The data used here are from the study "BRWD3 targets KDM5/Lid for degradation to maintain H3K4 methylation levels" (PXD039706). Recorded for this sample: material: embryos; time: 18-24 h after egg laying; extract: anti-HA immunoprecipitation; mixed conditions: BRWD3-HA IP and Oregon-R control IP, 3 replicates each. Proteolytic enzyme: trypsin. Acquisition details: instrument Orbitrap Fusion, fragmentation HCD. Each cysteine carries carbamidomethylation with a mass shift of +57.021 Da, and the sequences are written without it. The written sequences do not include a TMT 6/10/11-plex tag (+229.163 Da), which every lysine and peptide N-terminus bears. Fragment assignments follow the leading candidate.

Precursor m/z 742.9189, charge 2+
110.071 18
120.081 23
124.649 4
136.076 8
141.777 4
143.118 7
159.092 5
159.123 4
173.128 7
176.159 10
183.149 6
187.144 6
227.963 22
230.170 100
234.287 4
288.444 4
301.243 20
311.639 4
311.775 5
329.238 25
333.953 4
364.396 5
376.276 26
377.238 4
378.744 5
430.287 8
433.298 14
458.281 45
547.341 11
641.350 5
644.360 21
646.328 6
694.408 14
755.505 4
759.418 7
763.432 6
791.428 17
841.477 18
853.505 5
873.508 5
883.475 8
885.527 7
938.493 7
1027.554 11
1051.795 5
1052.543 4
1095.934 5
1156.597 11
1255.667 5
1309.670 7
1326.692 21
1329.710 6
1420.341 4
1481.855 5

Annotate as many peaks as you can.
376.28 [y1 +K]; 433.30 [y2 +G]; 547.34 [y3 +N]; 694.41 [y4 +F]; 841.48 [y5 +F]; 1027.55 [y6 +W]; 1156.60 [y7 +E]; 329.24 [b1 +V]; 458.28 [b2 +E]; 644.36 [b3 +W]; 791.43 [b4 +F]; 938.49 [b5 +F]; 1052.54 [b6 +N]; 301.24 [a1]; 430.29 [a2]; 763.43 [a4]; 120.08 [immonium F]; 159.09 [immonium W]; 230.17 [tag ion]

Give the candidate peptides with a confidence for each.
VEWFFNGK
Match confidence: near certain, 99%
Close rivals: none found

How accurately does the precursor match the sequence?
The mass error is +0.2 ppm, as the calculated m/z is 742.9187.

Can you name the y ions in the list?
y1, y2, y3, y4, y5, y6 and y7.

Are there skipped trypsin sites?
Zero.

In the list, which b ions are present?
b1, b2, b3, b4, b5 and b6.